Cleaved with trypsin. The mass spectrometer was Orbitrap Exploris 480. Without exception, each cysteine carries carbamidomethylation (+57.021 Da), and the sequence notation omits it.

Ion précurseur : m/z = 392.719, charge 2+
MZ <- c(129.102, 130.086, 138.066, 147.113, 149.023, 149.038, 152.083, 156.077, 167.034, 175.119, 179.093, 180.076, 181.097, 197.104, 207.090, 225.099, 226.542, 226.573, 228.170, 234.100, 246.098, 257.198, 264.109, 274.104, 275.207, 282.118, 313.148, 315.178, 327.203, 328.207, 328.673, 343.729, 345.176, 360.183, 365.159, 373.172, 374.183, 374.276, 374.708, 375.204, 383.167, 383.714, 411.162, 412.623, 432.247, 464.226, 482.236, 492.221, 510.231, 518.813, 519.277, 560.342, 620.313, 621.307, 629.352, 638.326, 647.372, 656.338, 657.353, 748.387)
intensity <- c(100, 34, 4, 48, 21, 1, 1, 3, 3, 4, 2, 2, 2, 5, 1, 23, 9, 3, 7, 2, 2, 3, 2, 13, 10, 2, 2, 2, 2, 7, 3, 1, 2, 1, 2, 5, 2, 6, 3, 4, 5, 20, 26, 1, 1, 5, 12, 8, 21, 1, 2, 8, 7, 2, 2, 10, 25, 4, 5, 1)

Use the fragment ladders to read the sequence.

Precursor: m/z 392.719; charge: 2+; neutral mass: 783.423 Da.

y ions in order from the C-terminus, measured from water plus a proton (19.018):
y1 147.113: +128.095 = K
y2 275.207: +128.094 = K
y3 374.276: +99.069 = V
y 560.342: +186.066 = tentatively W, or A + D, or E + G, order unknown
y 647.372: +87.030 = S
Delta mass, final y ion to intact peptide (MH+): 137.06 = H

b ions, from the N-terminus, starting at a proton (1.007):
b2 225.099: +224.092 = tentatively H + S, order unknown
b3 282.118: +57.019 = G
b4 411.162: +129.044 = E
b5 510.231: +99.069 = V
b6 638.326: +128.095 = K
Remainder from the last b ion to MH+ minus water: 128.09 = K

For the matched peptide, HSGEVKK, the calculated mass is 783.424 Da.

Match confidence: 99%
Assignments:
147.113,y1
275.207,y2
374.276,y3
560.342,y5
647.372,y6
225.099,b2
282.118,b3
411.162,b4
510.231,b5
638.326,b6
129.102,y1-H2O
130.086,y1-NH3
257.198,y2-H2O
207.090,b2-H2O
264.109,b3-H2O
492.221,b5-H2O
620.313,b6-H2O
197.104,a2
383.167,a4
482.236,a5
383.714,prec-H2O^2
228.170,internal VK
274.104,internal SGE
373.172,internal SGEV